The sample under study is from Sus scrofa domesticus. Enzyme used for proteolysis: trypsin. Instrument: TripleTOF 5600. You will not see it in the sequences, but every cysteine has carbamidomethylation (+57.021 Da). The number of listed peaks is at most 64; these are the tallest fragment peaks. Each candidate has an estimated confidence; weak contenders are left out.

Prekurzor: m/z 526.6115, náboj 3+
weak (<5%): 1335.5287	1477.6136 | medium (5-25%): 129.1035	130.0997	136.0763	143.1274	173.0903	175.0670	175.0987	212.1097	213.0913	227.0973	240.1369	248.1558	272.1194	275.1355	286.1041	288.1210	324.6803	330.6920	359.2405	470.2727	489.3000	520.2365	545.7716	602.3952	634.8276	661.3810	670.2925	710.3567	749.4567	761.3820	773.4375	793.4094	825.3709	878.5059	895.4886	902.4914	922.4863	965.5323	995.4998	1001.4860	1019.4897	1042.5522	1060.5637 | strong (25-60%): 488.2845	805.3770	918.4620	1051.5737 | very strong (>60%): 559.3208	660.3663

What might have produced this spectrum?
YKPESAELTAEAIR
How sure: 99%

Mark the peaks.
Y immonium (136.0763), int(TA) (173.0903), b2-NH3 (275.1355), int(ESA) (288.1210), y6++ (330.6920), y3 (359.2405), y4-H2O (470.2727), y4 (488.2845), b10++ (545.7716), y5 (559.3208), y12-H2O++ (634.8276), y6 (660.3663), y7 (773.4375), b7 (805.3770), y8 (902.4914), b8 (918.4620), b9-H2O (1001.4860), b9 (1019.4897), y10-H2O (1042.5522), y10 (1060.5637)

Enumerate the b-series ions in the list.
b7, b8, b9 and b10.

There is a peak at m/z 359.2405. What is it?
Ion y3 is the peak at m/z 359.2405: the last 3 residues (AIR), charge 1+.

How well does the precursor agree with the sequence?
The deviation from the calculated m/z of 526.6105 is +1.9 ppm.